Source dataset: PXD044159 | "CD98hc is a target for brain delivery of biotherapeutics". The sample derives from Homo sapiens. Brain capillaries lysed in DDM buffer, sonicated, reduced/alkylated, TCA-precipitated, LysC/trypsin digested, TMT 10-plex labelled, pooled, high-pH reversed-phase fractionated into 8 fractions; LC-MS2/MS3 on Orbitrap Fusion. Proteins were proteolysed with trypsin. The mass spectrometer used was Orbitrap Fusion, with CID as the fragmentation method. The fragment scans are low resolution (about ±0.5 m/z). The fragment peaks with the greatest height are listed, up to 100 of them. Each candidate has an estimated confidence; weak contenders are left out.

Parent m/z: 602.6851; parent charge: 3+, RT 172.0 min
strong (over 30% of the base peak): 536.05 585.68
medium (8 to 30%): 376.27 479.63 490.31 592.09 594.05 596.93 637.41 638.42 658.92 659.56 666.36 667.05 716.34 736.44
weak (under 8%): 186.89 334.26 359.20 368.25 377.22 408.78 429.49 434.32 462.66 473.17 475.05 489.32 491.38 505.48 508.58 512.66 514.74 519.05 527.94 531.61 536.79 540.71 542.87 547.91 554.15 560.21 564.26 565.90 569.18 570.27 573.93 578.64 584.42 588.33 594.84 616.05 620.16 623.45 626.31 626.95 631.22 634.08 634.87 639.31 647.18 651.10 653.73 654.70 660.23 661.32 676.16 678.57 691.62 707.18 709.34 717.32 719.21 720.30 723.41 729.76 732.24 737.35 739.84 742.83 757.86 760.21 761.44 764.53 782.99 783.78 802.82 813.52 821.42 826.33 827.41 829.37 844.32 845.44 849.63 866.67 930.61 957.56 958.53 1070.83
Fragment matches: 376.27 (y1) | 490.31 (y2) | 637.41 (y3) | 736.44 (y4) | 849.63 (y5) | 667.05 (y10++) | 957.56 (b7) | 479.63 (b7++) | 536.05 (b8++) | 585.68 (b9++) | 658.92 (b10++) | 716.34 (b11++) | 596.93 (p-H2O+++) | 377.22 (y1 13C) | 491.38 (y2 13C) | 737.35 (y4 13C)
Leading candidate: [TMT6plex]-DEDGLVVLVFNK[TMT6plex], firm
Modifications: a TMT 6/10/11-plex tag on the N-terminus and a TMT 6/10/11-plex tag on K12; Elemental formula: C77[13C]8H138N16[15N]2O24; Theoretical neutral mass: 1805.0340 Da; Precursor mass error: -0.3 ppm; From protein: Nucleoporin p54 (NUP54, Q7Z3B4); Position in protein: 186-197; Species: Homo sapiens